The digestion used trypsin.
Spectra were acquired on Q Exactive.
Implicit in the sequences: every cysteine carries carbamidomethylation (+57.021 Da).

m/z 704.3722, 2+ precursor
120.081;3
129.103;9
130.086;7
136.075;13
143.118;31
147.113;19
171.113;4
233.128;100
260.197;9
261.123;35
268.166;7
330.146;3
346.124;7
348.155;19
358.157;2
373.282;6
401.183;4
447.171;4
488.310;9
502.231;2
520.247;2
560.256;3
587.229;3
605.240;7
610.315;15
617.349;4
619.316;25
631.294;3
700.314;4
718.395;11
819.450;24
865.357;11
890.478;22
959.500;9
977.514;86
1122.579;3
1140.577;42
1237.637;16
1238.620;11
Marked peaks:
| m/z | ion |
|---|---|
| 129.103 | y1-H2O |
| 130.086 | y1-NH3 |
| 136.075 | imm. Y |
| 143.118 | a2 |
| 147.113 | y1 |
| 171.113 | b2 |
| 233.128 | int. PY-CO |
| 260.197 | y2 |
| 261.123 | int. PY |
| 268.166 | b3 |
| 330.146 | int. PYS-H2O |
| 346.124 | int. TED |
| 348.155 | int. PYS |
| 373.282 | y3 |
| 447.171 | int. TTED |
| 488.310 | y4 |
| 610.315 | y11-H2O^2 |
| 617.349 | y5 |
| 619.316 | y11^2 |
| 718.395 | y6 |
| 819.450 | y7 |
| 890.478 | y8 |
| 959.500 | y9-H2O |
| 977.514 | y9 |
| 1122.579 | y10-H2O |
| 1140.577 | y10 |
| 1237.637 | y11 |
Proposed peptide: GLPYSATTEDIIK (confidence 99%)
Formula: C63H102N14O22
Precursor mass error: +0.4 ppm
Matched intensity: 91%
Bonds covered: 11 of 12
Neutral mass: 1406.730 Da